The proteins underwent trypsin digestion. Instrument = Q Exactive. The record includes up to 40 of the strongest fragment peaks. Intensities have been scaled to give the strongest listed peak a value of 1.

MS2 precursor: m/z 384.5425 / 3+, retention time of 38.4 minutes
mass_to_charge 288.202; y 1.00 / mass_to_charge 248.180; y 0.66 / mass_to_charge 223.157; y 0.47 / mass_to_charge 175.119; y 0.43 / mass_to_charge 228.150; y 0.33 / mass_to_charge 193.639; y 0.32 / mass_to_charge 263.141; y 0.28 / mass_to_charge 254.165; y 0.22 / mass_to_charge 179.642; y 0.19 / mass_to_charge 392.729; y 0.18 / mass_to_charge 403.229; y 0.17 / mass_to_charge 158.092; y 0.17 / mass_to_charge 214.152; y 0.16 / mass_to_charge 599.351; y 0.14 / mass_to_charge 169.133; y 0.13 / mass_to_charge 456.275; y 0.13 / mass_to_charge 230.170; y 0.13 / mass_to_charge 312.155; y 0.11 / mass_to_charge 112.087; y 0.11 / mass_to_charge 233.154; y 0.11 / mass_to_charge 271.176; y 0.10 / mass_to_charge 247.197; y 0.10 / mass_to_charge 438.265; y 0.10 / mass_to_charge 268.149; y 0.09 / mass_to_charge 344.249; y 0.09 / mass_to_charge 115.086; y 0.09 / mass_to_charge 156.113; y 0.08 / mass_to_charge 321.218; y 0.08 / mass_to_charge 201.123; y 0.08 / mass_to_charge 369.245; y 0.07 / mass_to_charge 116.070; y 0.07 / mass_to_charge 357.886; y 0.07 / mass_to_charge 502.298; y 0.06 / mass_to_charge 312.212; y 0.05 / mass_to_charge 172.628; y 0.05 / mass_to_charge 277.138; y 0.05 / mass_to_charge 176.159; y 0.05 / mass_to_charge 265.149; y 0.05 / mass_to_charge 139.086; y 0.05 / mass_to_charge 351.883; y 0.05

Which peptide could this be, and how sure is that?
- [+229.1629]-RS[+79.9663]PVDLR, probability 0.99

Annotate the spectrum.
175.119 y1, 288.202 y2, 403.229 y3, 502.298 y4, 599.351 y5, 193.639 b1(2+), 277.138 b2(2+), 158.092 y1-NH3, 271.176 y2-NH3, 228.150 b2-H3PO4(2+), 351.883 precursor-H3PO4(3+), 312.155 int. PVD, 112.087 Imm-R-NH3, 230.170 intact tag

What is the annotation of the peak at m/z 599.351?
That's y5 at m/z 599.351, in other words the last 5 residues (PVDLR), charge 1+.

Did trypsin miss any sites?
Missed cleavages: 1; C-terminal to R1.